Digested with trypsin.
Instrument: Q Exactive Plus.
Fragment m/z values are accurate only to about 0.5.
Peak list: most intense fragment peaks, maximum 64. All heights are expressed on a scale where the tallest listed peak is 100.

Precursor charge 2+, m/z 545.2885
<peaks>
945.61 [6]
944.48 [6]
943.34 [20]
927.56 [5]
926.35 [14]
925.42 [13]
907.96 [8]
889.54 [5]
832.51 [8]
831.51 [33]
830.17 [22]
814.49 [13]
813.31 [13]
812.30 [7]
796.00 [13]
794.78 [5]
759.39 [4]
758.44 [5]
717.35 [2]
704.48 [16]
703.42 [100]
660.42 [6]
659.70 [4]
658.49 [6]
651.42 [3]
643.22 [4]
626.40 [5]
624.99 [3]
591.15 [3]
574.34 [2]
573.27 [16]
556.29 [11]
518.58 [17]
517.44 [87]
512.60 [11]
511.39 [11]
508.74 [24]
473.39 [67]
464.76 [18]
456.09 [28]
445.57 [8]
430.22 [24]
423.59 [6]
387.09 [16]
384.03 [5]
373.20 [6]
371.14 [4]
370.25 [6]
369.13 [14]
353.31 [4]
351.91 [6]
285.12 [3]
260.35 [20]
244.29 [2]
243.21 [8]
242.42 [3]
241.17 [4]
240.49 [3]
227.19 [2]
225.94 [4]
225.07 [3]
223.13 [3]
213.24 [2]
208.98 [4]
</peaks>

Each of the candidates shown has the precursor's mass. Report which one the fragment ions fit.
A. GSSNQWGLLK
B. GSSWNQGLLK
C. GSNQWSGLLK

The answer is C.

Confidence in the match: 0.99
Interpreted peaks: y2 = 260.35 | y3 = 373.20 | y4 = 430.22 | y5 = 517.44 | y6 = 703.42 | y7 = 831.51 | y8 2+ = 473.39 | b4 = 387.09 | b5 = 573.27 | b6 = 660.42 | b7 = 717.35 | b8 = 830.17 | b9 = 943.34 | y2-NH3 = 243.21 | b3-H2O = 241.17 | b4-H2O = 369.13 | b5-NH3 = 556.29 | b6-NH3 = 643.22 | b8-H2O = 812.30 | b8-NH3 = 813.31 | b9-H2O = 925.42 | b9-NH3 = 926.35 | y5 isotope = 518.58 | b5 isotope = 574.34 | y6 isotope = 704.48 | y7 isotope = 832.51 | b9 isotope = 944.48